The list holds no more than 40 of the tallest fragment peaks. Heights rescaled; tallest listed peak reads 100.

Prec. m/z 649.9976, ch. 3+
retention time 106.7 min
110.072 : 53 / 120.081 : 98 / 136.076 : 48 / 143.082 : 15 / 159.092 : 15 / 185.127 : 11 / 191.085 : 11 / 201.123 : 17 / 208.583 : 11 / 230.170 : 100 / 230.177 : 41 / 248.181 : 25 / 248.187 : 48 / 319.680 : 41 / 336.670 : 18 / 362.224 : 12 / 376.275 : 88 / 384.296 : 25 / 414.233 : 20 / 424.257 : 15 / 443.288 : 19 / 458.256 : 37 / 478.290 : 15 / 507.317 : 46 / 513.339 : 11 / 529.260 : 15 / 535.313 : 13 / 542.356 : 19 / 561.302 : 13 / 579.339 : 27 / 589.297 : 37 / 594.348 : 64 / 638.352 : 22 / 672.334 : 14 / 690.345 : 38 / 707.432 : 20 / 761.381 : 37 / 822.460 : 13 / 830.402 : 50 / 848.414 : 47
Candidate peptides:
1. (tmt)-NNMTASMFDLSMK(tmt) (prob. 99%)
Modified residues: a TMT 6/10/11-plex tag on the N-terminus and a TMT 6/10/11-plex tag on K13
Molecular formula: C77[13C]8H140N18[15N]2O25S3
Precursor error: +2.1 ppm
Intensity explained: 57%
Cleavages seen: 10 of 12
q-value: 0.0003
Neutral mass: 1946.971 Da
Residues whose order the peaks leave open: N1-N2, M7-F8
Fragment annotation: 376.28 is y1; 507.32 is y2; 594.35 is y3; 707.43 is y4; 822.46 is y5; 458.26 is b2; 589.30 is b3; 690.35 is b4; 761.38 is b5; 848.41 is b6; 672.33 is b4-H2O; 830.40 is b6-H2O; 561.30 is a3; 201.12 is internal LS; 120.08 is F immonium; 230.17 is whole tag

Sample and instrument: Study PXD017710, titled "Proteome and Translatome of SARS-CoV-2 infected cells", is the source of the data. The sample was sourced from Homo sapiens. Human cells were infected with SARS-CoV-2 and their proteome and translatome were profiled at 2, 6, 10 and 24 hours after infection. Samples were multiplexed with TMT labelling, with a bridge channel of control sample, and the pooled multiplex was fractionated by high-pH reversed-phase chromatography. The sample: run type: fraction series; material: cells; fraction: 6. Proteolysis: trypsin. For these measurements the instrument was Q Exactive HF and fragmentation was done by HCD.